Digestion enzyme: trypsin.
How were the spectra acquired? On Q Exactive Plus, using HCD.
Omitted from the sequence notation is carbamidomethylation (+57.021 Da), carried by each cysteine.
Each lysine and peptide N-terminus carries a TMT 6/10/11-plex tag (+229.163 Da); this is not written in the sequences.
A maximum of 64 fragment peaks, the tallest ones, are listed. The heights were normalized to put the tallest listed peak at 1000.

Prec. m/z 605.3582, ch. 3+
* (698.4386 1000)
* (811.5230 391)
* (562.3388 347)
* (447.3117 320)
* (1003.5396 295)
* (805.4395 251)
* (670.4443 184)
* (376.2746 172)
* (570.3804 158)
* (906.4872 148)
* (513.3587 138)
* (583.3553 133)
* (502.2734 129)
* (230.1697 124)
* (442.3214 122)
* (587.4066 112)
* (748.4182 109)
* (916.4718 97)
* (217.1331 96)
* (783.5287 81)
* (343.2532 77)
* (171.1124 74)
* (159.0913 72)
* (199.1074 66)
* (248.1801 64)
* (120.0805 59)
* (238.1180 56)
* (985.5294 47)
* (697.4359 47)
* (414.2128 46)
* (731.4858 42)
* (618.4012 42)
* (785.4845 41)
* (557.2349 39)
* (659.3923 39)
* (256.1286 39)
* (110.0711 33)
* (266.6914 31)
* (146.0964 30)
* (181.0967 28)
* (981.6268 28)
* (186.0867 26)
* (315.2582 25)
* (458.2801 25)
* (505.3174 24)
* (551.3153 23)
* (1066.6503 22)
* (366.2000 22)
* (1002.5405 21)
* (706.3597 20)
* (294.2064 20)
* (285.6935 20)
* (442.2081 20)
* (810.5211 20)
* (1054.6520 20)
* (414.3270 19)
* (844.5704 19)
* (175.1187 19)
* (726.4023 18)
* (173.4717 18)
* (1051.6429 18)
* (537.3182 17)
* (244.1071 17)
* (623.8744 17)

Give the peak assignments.
159.0913,Imm-W
171.1124,internal VA
181.0967,internal PT-H2O
186.0867,internal GQ
199.1074,internal PT
230.1697,cleaved tag
238.1180,internal PTG-H2O
244.1071,internal GW
256.1286,internal PTG
315.2582,a1
343.2532,b1
366.2000,y4-NH3 2+
376.2746,y1
414.3270,a2
442.2081,internal PTGW
442.3214,b2
447.3117,y2
502.2734,y7 2+
513.3587,b3
557.2349,internal PTGWD
562.3388,y3
570.3804,b4
670.4443,a5
698.4386,b5
748.4182,y4
783.5287,a6
805.4395,y5
811.5230,b6
906.4872,y6
985.5294,y7-H2O
1003.5396,y7
1066.6503,b9

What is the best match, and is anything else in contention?
LVAGQIPTGWDAK (secure, 99%)

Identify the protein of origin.
Fatty acid synthase subunit alpha (CTHT_0037740, G0S866, Chaetomium thermophilum), residues 1154 to 1166.

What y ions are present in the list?
y1, y2, y3, y4, y5, y6 and y7.

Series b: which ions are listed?
b1, b2, b3, b4, b5, b6 and b9.